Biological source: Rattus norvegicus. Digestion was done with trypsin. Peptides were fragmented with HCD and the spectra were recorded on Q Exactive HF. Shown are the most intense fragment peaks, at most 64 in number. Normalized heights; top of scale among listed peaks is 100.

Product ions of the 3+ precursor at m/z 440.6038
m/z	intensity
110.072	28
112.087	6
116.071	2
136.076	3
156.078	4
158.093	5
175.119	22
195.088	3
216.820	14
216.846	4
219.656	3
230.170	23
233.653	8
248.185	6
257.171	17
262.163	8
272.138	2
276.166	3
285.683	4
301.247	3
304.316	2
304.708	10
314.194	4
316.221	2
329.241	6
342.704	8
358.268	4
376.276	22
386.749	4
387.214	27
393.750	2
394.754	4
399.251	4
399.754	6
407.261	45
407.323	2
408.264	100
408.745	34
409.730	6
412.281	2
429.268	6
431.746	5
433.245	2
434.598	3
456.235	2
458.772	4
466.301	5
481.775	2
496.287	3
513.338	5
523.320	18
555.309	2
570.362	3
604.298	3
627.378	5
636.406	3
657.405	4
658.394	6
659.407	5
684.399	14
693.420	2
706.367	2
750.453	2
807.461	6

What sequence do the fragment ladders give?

The precursor at m/z 440.6038, charge 3+, has a neutral mass of 1318.790 Da.

y series, C-terminal residue first, counted from water plus a proton (19.018):
y1 376.276: +357.258 = K(+229.16)
y2 513.338: +137.062 = H
y3 570.362: +57.024 = G
y4 627.378: +57.016 = G
y5 684.399: +57.021 = G
Step from the last y ion to MH+: 635.40 = an unassigned stretch

Take a proton (1.007) as the start and read the b series from the N-terminus:
b1 329.241: +328.234 = V with the terminal +229.16
b2 466.301: +137.060 = H
b3 523.320: +57.019 = G
b4 636.406: +113.086 = L/I
b5 693.420: +57.014 = G
b6 750.453: +57.033 = G
b7 807.461: +57.008 = G
Remainder from the last b ion to MH+ minus water: 494.33 = a gap that may be H + K(+229.16) (this step gives no order)

matched_peptide = (tmt)-VHGIGGGHK(tmt); calculated_mass = 1318.788 Da. The steps do not tell L from I, so the letters chosen there are not shown by the ladders.

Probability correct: 0.99
Fragment assignments:
376.276: y1 +K(tmt)
513.338: y2 +H
257.171: y2(2+)
570.362: y3 +G
285.683: y3(2+)
627.378: y4 +G
314.194: y4(2+)
684.399: y5 +G
342.704: y5(2+)
399.251: y6(2+) +I
496.287: y8(2+) +HG
329.241: b1 +(tmt)-V
466.301: b2 +H
233.653: b2(2+)
523.320: b3 +G
262.163: b3(2+)
636.406: b4 +I
693.420: b5 +G
750.453: b6 +G
807.461: b7 +G
358.268: y1-H2O
301.247: a1
434.598: precursor-H2O(3+)
110.072: imm. H
230.170: whole tag